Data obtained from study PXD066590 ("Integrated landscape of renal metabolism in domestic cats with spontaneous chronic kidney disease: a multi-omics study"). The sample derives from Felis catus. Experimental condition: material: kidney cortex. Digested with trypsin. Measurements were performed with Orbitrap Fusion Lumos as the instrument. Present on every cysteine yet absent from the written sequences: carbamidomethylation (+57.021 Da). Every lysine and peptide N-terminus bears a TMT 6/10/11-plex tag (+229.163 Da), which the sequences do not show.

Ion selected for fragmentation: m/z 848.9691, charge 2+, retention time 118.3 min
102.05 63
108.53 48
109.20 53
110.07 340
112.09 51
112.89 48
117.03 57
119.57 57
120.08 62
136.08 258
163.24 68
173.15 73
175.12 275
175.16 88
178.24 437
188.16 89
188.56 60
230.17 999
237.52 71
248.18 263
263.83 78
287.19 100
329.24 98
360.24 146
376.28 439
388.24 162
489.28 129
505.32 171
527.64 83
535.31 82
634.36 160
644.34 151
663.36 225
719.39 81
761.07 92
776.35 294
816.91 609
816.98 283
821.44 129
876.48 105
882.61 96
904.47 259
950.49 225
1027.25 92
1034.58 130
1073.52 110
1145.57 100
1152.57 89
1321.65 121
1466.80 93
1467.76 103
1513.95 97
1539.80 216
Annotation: y1 376.28, y2 505.32, y3 634.36, y6 1034.58, b1 287.19, b2 388.24, b3 535.31, b4 663.36, b6 950.49, b9 1321.65, a2 360.24, immonium E 102.05, immonium F 120.08, whole tag 230.17
Best match: GTFQWTIEEK (prob. 99%)
Chemical formula: C73[13C]8H123N15[15N]2O22
Calculated mass: 1695.9238 Da
Explained intensity: 35%
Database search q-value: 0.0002
Protein's organism: Felis catus
Measured neutral mass: 1695.924 Da
Residues the ladder does not order: W5-T6